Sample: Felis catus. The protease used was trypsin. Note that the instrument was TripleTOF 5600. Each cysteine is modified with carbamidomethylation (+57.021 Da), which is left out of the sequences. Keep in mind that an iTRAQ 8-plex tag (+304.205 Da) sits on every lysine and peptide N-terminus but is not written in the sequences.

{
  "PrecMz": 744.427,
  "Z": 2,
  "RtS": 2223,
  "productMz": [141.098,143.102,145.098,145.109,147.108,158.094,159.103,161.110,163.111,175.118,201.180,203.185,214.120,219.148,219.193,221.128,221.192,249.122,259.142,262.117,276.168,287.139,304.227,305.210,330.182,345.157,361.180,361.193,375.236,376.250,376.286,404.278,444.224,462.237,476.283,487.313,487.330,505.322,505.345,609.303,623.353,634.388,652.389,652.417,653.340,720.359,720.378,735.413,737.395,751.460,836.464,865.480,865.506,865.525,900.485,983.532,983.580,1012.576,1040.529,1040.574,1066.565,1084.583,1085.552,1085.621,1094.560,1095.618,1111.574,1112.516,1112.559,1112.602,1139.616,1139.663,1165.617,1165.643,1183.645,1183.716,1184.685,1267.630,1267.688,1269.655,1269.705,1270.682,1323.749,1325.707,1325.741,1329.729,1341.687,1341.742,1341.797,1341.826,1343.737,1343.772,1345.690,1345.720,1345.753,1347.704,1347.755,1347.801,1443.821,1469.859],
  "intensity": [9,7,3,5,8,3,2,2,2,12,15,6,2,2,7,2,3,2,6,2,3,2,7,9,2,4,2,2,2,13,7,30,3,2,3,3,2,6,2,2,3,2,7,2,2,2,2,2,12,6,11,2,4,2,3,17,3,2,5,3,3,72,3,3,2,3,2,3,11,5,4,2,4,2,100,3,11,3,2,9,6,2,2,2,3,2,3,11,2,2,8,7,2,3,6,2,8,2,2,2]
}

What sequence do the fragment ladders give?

Precursor: m/z 744.427; charge: 2+; neutral mass: 1486.839 Da.

y-ion series, C-terminus onward, starting at 19.018 (water plus a proton):
y1 175.118: +156.100 = R
y2 276.168: +101.050 = T
y3 375.236: +99.068 = V
y4 476.283: +101.047 = T
y5 623.353: +147.070 = F
y6 737.395: +114.042 = N
y7 836.464: +99.069 = V
y8 983.532: +147.068 = F
y9 1084.583: +101.051 = T
Mass difference, last y ion to MH+: 403.26 = V with the terminal +304.21

b series | from N-terminus | start H+ (1.007):
b1 404.278: +403.271 = V with the terminal +304.21
b2 505.322: +101.044 = T
b3 652.389: +147.067 = F
b4 751.460: +99.071 = V
b5 865.506: +114.046 = N
b6 1012.576: +147.070 = F

Peptide match VTFVNFTVTR; calc. mass 1486.845 Da.

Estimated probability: 99%
Explained peaks: 1084.583 [y9], 404.278 [b1], 983.532 [y8], 737.395 [y6], 175.118 [y1], 836.464 [y7], 305.210 [tag ion], 652.389 [b3], 376.286 [a1], 751.460 [b4], 259.142 [y2-NH3], 505.322 [b2], 865.506 [b5], 276.168 [y2], 487.313 [b2-H2O], 623.353 [y5], 476.283 [y4], 1066.565 [y9-H2O], 158.094 [y1-NH3], 1095.618 [b7-H2O], 462.237 [internal TFVN], 375.236 [y3], 1012.576 [b6], 735.413 [parent-H2O++], 720.359 [y6-NH3], 634.388 [b3-H2O]